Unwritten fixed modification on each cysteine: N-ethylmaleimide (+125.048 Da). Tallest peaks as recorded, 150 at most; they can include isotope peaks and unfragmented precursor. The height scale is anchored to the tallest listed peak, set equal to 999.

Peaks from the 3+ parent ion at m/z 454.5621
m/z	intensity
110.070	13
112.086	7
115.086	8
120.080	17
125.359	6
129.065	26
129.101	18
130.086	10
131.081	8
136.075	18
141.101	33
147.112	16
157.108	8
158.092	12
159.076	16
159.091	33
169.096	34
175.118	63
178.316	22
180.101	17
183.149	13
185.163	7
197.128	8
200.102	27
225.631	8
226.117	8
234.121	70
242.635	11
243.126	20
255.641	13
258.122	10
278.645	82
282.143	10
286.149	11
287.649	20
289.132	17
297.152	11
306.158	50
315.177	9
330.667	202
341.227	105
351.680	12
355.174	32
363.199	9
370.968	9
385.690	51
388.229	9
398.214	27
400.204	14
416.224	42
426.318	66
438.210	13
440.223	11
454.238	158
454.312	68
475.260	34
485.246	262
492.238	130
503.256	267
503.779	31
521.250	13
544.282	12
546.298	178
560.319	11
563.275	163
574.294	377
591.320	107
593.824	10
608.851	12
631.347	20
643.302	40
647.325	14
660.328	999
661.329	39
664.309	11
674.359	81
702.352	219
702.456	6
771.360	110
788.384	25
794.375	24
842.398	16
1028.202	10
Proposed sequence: RGTTSAQPAWMR (99%)
Mods: none; Explained intensity: 78%; Cleavages seen: 9 of 11; Protein: Dynein (AAT19DRAFT_8487, A0A2T0AHD3); Location: 16-27; Observed mass: 1360.664 Da; Residues whose order the peaks leave open: R1-T3
Annotation:
* 660.328 = y5
* 574.294 = b6
* 503.256 = b5
* 485.246 = b5-18
* 702.352 = b7
* 330.667 = y5(2+)
* 546.298 = a6
* 563.275 = y4
* 492.238 = y3
* 771.360 = y6-17
* 278.645 = b6-18(2+)
* 674.359 = a7
* 175.118 = y1
* 306.158 = y2
* 416.224 = b4
* 643.302 = y5-17
* 661.329 = y5 M+1
* 169.096 = internal PA
* 475.260 = a5
* 141.101 = internal PA-28
* 159.091 = W immonium
* 355.174 = internal PAW
* 398.214 = b4-18
* 200.102 = b4-17(2+)
* 788.384 = y6
* 243.126 = b5-18(2+)
* 287.649 = b6(2+)
* 289.132 = y2-17
* 842.398 = y7-17
* 159.076 = internal GT
* 400.204 = b8(2+)
* 351.680 = b7(2+)
* 158.092 = b3(2+)
* 297.152 = internal AQP
* 282.143 = y4(2+)
* 258.122 = internal AW
* 388.229 = a4
* 315.177 = b3
* 157.108 = y1-18
* 226.117 = internal QP
* 131.081 = internal GT-28
* 112.086 = R-17 immonium

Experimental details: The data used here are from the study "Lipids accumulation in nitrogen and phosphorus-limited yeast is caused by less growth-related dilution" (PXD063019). Species in the dataset: Yarrowia lipolytica and Rhodotorula toruloides. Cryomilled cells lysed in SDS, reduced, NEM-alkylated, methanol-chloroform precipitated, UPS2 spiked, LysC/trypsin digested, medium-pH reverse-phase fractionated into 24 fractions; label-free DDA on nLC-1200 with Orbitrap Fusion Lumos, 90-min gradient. Sample details: strain: IFO0880; material: cells; method: label-free data-dependent acquisition, Orbitrap Fusion Lumos. Digest: trypsin. The peptide ions were fragmented by HCD.